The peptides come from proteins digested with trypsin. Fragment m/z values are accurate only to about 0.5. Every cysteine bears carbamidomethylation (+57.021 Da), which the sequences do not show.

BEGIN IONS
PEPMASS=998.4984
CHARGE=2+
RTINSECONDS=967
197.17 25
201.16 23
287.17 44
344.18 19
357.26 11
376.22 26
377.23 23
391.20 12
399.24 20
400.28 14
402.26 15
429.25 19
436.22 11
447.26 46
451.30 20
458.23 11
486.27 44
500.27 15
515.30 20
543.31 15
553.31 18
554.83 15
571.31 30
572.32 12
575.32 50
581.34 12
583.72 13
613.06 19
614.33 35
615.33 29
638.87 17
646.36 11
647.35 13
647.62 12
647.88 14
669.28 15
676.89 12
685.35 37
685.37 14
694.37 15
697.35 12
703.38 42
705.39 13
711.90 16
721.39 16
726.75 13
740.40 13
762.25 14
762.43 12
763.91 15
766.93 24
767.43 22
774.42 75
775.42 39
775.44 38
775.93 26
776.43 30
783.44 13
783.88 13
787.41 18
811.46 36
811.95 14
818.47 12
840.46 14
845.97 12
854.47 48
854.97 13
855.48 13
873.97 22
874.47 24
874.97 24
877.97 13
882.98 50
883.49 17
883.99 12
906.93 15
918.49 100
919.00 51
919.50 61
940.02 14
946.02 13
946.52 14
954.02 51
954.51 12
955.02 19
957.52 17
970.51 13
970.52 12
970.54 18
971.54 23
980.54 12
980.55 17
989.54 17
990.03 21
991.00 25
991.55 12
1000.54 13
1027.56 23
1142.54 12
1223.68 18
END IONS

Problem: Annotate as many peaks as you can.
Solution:
376.22 → y5+
447.26 → y6+ +A
575.32 → y8+ +GA
646.36 → y9+ +A
703.38 → y10+ +G
774.42 → y11+ +A
970.54 → y13+ +PV
1027.56 → y14+ +G
500.27 → b5+
647.35 → b6+ +F
854.47 → b19++
882.98 → b20++ +G
918.49 → b21++ +A
954.02 → b22++ +A
429.25 → y6-H2O+
685.35 → y10-H2O+
989.54 → p-H2O++
775.42 → y11+ isotope

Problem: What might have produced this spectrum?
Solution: EILSGFHNAGPVAGAGAASGAAA - 99%

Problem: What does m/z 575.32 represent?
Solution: At m/z 575.32 the ion is y8+, which denotes the last 8 residues (GAASGAAA), charge 1+.

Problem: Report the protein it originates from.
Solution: Large ribosomal subunit protein P1B (RPP1B, P10622), residues 55 to 77.

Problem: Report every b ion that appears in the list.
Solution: b5, b6, b19, b20, b21 and b22.

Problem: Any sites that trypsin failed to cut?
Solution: Missed sites: 0.